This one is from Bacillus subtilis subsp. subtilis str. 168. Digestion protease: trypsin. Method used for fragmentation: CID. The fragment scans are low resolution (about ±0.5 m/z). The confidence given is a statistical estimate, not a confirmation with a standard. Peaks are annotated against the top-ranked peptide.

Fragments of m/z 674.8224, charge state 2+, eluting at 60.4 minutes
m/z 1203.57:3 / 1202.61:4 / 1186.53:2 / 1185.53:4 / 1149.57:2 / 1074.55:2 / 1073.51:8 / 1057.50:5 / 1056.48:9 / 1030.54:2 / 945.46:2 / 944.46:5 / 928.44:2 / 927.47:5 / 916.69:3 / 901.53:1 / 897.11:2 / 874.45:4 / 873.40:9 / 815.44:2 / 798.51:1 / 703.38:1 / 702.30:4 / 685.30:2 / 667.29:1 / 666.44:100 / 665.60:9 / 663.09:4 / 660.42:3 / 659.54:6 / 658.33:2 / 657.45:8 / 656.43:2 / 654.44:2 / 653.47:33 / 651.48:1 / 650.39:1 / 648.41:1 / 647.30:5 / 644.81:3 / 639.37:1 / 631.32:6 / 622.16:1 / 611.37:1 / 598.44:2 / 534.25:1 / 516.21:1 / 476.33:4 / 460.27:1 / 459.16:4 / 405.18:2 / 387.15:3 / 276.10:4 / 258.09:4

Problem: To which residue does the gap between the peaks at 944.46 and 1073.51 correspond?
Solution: For a gap of 129.05, the match is glutamate (E), with residue mass 129.04.

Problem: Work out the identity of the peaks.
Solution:
y2: 276.10
y3: 405.18
y4: 534.25
y5: 647.30
y7: 873.40
b3: 476.33
b5: 702.30
b6: 815.44
b7: 944.46
b8: 1073.51
b9: 1202.61
y2-18: 258.09
y3-18: 387.15
b3-17: 459.16
b5-17: 685.30
b7-17: 927.47
b8-17: 1056.48
b9-17: 1185.53
prec-18^2: 665.60
b3-17 iso1: 460.27
y5 iso1: 648.41
b5 iso1: 703.38
y7 iso1: 874.45
b7-17 iso1: 928.44
b7 iso1: 945.46
b8-17 iso1: 1057.50
b8 iso1: 1074.55
b9-17 iso1: 1186.53
b9 iso1: 1203.57

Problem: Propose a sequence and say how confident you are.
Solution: [+43.0058]-RFEPELEEEK
Reliability: probable
Not ruled out: none found